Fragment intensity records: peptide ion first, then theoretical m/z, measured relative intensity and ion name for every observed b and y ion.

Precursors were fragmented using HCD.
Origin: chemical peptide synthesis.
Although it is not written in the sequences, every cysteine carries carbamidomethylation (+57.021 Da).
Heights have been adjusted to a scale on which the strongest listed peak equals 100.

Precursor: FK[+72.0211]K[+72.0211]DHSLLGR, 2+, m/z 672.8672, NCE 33
175.119 29 y1
232.140 24 y2
341.703 5 y6^2
345.224 17 y3
348.192 37 b2
458.309 16 y4
499.275 26 y8^2
545.341 29 y5
548.308 7 b3
599.333 45 y9^2
663.335 6 b4
682.399 66 y6
797.426 55 y7
800.394 8 b5
997.543 100 y8
1000.510 7 b7
1113.594 8 b8
1197.659 9 y9

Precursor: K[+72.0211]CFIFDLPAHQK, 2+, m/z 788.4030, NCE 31
147.113 44 y1
275.171 12 y2
361.154 3 b2
404.719 2 y7^2
412.230 34 y3
483.267 5 y4
498.747 59 b7^2
580.320 100 y5
621.307 1 b4
688.345 4 y11^2
693.404 61 y6
808.431 26 y7
883.402 10 b6
955.500 64 y8
996.486 3 b7
1068.584 32 y9
1215.652 33 y10
1375.683 10 y11

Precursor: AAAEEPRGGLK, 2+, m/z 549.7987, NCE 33
143.081 1 b2
147.113 20 y1
214.119 4 b3
260.197 5 y2
343.161 100 b4
374.240 6 y4
472.204 1 b5
530.341 36 y5
1027.553 1 y10

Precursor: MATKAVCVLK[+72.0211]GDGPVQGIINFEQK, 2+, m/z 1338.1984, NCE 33
147.113 11 y1
275.171 31 y2
404.214 23 y3
551.282 46 y4
665.325 100 y5
778.409 83 y6
891.493 15 y7
948.515 61 y8
957.520 18 y17^2
1076.573 24 y9
1175.642 5 y10
1272.695 22 y11
1329.716 77 y12
1444.743 16 y13
1501.765 86 y14
1701.881 18 y15
1814.965 17 y16